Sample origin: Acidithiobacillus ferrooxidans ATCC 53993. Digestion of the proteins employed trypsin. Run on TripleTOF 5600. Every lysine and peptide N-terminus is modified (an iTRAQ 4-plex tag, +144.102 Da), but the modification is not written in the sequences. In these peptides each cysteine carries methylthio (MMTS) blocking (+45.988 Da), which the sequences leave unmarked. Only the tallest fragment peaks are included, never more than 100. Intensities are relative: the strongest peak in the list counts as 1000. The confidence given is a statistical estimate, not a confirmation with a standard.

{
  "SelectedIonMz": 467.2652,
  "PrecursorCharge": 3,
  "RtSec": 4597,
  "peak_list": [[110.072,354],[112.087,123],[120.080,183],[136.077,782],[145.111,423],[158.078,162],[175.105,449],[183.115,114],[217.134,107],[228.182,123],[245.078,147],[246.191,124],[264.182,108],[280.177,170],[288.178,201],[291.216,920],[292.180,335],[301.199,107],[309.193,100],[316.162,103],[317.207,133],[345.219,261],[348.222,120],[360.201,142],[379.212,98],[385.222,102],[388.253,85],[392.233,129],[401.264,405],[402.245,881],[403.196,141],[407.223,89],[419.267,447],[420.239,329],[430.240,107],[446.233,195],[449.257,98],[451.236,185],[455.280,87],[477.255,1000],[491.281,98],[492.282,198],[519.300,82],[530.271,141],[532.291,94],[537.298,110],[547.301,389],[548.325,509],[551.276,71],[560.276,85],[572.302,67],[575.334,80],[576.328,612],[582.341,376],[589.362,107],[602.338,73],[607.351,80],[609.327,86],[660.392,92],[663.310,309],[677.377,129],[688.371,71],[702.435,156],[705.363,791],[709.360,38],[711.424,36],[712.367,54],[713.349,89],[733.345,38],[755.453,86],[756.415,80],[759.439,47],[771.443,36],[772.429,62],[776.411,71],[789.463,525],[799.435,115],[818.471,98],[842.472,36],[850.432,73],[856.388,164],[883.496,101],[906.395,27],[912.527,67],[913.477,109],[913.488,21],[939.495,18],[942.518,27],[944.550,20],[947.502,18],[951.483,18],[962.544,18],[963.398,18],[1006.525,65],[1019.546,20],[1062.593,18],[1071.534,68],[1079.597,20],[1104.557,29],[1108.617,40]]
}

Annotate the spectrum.
b3 at 477.255 | y1 at 291.216 | y2-NH3 at 402.245 | b5 at 705.363 | imm Y at 136.077 | b4 at 576.328 | whole tag at 145.111 | y2-H2O at 401.264 | y3 at 582.341 | b1 at 292.180 | b2 at 420.239 | imm F at 120.080 | a5 at 677.377 | a1 at 264.182 | y8 at 1108.617 | y7-H2O at 962.544

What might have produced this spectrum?
#1 FQGVELYQK 99%

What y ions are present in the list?
y1, y3 and y8.

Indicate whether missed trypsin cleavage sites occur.
The peptide contains none.

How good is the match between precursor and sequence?
m/z calculated: 467.2656. Resulting error: -0.9 ppm.